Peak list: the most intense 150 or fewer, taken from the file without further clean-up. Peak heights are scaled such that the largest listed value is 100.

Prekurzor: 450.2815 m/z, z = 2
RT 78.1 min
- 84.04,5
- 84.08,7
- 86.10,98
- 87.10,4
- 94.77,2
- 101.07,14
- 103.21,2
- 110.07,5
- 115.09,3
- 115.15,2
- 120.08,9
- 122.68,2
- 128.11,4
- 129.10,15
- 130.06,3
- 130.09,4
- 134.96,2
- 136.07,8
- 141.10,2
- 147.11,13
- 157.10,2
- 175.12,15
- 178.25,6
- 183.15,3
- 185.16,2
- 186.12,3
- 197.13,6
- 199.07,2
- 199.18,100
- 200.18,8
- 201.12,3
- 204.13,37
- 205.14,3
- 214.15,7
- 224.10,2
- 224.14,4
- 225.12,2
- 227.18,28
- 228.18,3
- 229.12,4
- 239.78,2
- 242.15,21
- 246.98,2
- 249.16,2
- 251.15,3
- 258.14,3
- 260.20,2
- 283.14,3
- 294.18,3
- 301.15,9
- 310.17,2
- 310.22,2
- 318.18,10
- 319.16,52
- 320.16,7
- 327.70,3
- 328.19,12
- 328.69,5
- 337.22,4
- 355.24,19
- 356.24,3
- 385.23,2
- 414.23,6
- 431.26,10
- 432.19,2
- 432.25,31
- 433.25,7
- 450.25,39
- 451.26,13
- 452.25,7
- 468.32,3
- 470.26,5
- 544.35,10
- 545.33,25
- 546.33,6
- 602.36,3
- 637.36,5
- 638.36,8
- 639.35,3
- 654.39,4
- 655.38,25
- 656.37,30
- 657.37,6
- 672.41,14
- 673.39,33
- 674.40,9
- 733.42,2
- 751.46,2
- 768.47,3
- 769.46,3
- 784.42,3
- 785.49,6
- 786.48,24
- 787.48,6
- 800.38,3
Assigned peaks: 84.04 is immonium Q-NH3, 84.08 is immonium K-NH3, 86.10 is immonium L/I, 87.10 is immonium L/I iso1, 101.07 is immonium Q, 129.10 is y1-H2O, 130.09 is y1-NH3, 147.11 is y1, 186.12 is y2-H2O, 199.18 is a2, 200.18 is a2 iso1, 201.12 is internal-LN[Deamidated]-CO, 204.13 is y2, 205.14 is y2 iso1, 214.15 is internal-LQ-CO, 227.18 is b2, 229.12 is internal-LN[Deamidated], 242.15 is internal-LQ, 301.15 is y3-H2O, 319.16 is y3, 320.16 is y3 iso1, 337.22 is b3-H2O, 355.24 is b3, 356.24 is b3 iso1, 385.23 is y7-NH3^2, 414.23 is y4-H2O, 432.25 is y4, 433.25 is y4 iso1, 468.32 is b4, 470.26 is internal-QILN[Deamidated], 545.33 is y5, 546.33 is y5 iso1, 656.37 is y6-NH3, 657.37 is y6-NH3 iso1, 673.39 is y6, 674.40 is y6 iso1, 769.46 is y7-NH3, 786.48 is y7, 787.48 is y7 iso1
Interpretation: ILQILN[Deamidated]GK
Assignment confidence: 98%
PTMs: deamidation on N6 | Formula: C41H74N10O12 | Precursor mass error: -0.4 ppm | Explained intensity: 68% | Neutral mass: 898.548 Da | Residues the ladder does not order: none

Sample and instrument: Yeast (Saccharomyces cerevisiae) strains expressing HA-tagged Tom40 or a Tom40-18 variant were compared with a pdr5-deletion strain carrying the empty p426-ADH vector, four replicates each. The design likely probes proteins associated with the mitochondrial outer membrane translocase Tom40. Conditions of this sample: organism: Saccharomyces cerevisiae. Digestion of the proteins employed trypsin. Ions fragmented via HCD.